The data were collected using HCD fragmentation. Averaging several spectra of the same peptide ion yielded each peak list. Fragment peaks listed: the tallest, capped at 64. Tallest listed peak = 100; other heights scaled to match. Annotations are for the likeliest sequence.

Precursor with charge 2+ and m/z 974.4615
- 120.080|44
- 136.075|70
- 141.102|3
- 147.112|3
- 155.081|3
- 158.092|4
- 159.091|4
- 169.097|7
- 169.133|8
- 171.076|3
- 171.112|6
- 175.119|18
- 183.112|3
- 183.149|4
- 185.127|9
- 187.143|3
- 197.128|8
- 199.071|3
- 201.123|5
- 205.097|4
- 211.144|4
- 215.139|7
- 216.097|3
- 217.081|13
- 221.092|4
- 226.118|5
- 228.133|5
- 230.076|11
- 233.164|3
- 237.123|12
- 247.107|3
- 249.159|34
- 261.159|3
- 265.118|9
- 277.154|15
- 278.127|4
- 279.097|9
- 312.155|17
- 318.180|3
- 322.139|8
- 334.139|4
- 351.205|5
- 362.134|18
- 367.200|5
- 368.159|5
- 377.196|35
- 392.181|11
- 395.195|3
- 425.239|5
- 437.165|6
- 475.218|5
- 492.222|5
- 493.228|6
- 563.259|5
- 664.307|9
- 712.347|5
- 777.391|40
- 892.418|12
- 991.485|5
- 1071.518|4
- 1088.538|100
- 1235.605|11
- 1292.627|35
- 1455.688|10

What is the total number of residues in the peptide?
A total of 17 residues.

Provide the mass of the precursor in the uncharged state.
1946.908 Da, where the mass equals 2 times (m/z − 1.00728).

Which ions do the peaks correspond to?
y1 = 175.119, y2 = 278.127, y3 = 377.196, y4 = 492.222, y5 = 563.259, y6 = 664.307, y7 = 777.391, y8 = 892.418, y9 = 991.485, y10 = 1088.538, y11 = 1235.605, y12 = 1292.627, y13 = 1455.688, b2 = 277.154, b3 = 392.181, b4 = 493.228, y1-NH3 = 158.092, y10-NH3 = 1071.518, b4-H2O = 475.218, a2 = 249.159, internal PV-CO = 169.133, internal LT-CO = 187.143, internal PV = 197.128, internal DT-H2O = 199.071, internal GF = 205.097, internal LT = 215.139, internal DT = 217.081, internal YG = 221.092, internal TY-CO = 237.123, internal TY-H2O = 247.107, internal TY = 265.118, internal YD = 279.097, internal PVD = 312.155, internal TYG = 322.139, internal YGF = 368.159, internal PVDL = 425.239, internal DTYG = 437.165, imm(F) = 120.080, imm(Y) = 136.075

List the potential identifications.
LYDTYGFPVDLTADVCR
Assignment confidence: 99%